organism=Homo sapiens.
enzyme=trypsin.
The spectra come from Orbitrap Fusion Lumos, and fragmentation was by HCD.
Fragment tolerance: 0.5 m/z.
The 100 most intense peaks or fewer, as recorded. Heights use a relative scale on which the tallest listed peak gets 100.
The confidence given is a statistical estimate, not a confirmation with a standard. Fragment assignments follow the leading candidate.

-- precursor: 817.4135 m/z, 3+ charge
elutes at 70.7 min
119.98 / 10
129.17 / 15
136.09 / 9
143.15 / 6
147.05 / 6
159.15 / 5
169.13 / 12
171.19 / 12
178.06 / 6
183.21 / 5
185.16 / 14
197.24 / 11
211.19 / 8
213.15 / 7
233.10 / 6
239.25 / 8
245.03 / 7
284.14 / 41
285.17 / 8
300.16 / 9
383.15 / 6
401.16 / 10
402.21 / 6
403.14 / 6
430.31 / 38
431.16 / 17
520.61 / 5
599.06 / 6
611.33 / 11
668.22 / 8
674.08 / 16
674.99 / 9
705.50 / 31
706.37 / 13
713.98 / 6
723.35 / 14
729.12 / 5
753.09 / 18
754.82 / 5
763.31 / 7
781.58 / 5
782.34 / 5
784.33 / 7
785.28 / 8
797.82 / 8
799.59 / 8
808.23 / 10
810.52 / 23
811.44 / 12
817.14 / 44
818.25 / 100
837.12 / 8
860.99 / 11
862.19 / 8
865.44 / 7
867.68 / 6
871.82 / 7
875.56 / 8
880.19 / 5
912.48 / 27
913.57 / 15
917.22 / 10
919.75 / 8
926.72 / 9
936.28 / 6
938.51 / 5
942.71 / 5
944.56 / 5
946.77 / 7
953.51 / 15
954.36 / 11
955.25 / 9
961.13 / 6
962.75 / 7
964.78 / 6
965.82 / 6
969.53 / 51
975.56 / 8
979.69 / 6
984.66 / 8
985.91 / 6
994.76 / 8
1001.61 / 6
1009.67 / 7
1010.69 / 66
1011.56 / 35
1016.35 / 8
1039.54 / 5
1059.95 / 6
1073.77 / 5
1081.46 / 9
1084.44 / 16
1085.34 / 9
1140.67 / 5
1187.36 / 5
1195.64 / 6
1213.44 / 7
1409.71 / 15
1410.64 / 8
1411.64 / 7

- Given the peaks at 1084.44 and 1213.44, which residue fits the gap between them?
  Here the gap is 129.00, a match for glutamate (E) with its residue mass of 129.04.

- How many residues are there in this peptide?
  Residue count: 23.

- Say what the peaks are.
  119.98 immonium F
143.15 a2
171.19 b2
284.14 b3
430.31 y4
705.50 y13^2+
785.28 y7
810.52 y15^2+
860.99 y16^2+
912.48 y17^2+
1010.69 y19^2+
1084.44 y10
1085.34 y10 isotope
1140.67 y21^2+
1213.44 y11
1409.71 y13
1410.64 y13 isotope

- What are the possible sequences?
  GLLFPVCTPLPVEGELCHDPASR 99%

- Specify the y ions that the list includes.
  y4, y7, y10, y11, y13, y15, y16, y17, y19 and y21.